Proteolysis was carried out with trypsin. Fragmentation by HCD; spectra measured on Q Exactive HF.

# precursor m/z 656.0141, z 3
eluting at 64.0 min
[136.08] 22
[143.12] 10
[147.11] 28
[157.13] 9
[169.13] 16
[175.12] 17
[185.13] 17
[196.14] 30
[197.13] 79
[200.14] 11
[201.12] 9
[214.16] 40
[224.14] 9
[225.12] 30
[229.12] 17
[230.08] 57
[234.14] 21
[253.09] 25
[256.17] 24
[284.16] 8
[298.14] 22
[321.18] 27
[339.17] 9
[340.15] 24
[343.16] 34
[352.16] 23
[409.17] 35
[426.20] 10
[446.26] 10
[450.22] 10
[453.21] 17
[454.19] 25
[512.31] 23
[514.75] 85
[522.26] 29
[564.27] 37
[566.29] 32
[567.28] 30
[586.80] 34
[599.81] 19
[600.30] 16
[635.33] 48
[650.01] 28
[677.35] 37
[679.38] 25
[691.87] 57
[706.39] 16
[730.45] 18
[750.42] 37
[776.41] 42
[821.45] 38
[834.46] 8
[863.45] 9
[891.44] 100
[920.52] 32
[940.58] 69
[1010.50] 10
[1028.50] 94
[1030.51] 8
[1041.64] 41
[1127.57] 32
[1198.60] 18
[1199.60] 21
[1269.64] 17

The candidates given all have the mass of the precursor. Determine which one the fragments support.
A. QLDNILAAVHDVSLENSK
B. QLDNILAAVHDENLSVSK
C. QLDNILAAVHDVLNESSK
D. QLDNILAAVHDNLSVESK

It's C: QLDNILAAVHDVLNESSK. Ion matches (b and y): 13 for A, 12 for B, 16 for C and 12 for D.

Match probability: 99%
Peak assignments: 147.11 is y1, 157.13 is LA-CO internal, 185.13 is LA internal, 201.12 is LD-CO internal, 214.16 is a2, 224.14 is b2-H2O, 225.12 is b2-NH3, 229.12 is LD internal, 230.08 is DN internal, 234.14 is y2, 253.09 is HD internal, 256.17 is LAA internal, 321.18 is y3, 339.17 is b3-H2O, 340.15 is b3-NH3, 343.16 is LDN internal, 352.16 is VHD internal, 450.22 is y4, 453.21 is b4-H2O, 454.19 is b4-NH3, 514.75 is y9^2, 564.27 is y5, 566.29 is b5-H2O, 567.28 is b5-NH3, 586.80 is b11-H2O^2, 599.81 is y11^2, 635.33 is y12^2, 650.01 is precursor-H2O^3, 677.35 is y6, 679.38 is b6-H2O, 691.87 is y13^2, 750.42 is b7-H2O, 776.41 is y7, 821.45 is b8-H2O, 891.44 is y8, 920.52 is b9-H2O, 1028.50 is y9, 1127.57 is y10, 1198.60 is y11, 1269.64 is y12